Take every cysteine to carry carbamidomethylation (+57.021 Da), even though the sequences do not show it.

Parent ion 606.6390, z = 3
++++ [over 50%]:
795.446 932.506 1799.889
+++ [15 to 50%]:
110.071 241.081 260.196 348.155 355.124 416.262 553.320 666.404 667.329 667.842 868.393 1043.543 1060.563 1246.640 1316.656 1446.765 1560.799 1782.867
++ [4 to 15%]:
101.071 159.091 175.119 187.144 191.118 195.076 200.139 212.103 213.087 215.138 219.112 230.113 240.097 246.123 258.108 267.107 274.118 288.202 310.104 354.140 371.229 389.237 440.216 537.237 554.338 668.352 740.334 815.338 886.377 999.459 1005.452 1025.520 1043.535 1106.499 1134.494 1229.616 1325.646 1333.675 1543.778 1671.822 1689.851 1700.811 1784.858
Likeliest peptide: QENLSWQHELHQLR [99%]
Chemical formula: C79H120N26O24
Theoretical neutral mass: 1816.8969 Da
Precursor error: -0.9 ppm
Intensity explained: 58%
Bond coverage: 13 of 13
Matched peaks:
- y1, 175.119
- y2, 288.202
- y3, 416.262
- y4, 553.320
- y5, 666.404
- y6, 795.446
- y7, 932.506
- y8, 1060.563
- y9, 1246.640
- y10, 1333.675
- y11, 1446.765
- y12, 1560.799
- y13, 1689.851
- b2, 258.108
- y8-NH3, 1043.535
- y9-NH3, 1229.616
- y10-NH3, 1316.656
- y12-NH3, 1543.778
- y13-H2O, 1671.822
- b2-H2O, 240.097
- b2-NH3, 241.081
- b3-H2O, 354.140
- b3-NH3, 355.124
- b6-H2O, 740.334
- b7-H2O, 868.393
- b8-H2O, 1005.452
- b9-H2O, 1134.494
- a1, 101.071
- a2, 230.113
- internal SW-CO, 246.123
- internal HE, 267.107
- internal SW, 274.118
- imm(H), 110.071
- imm(W), 159.091

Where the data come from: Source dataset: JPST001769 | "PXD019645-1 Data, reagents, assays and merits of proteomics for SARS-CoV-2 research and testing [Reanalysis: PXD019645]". Digestion: trypsin. MS used: Orbitrap Fusion Lumos.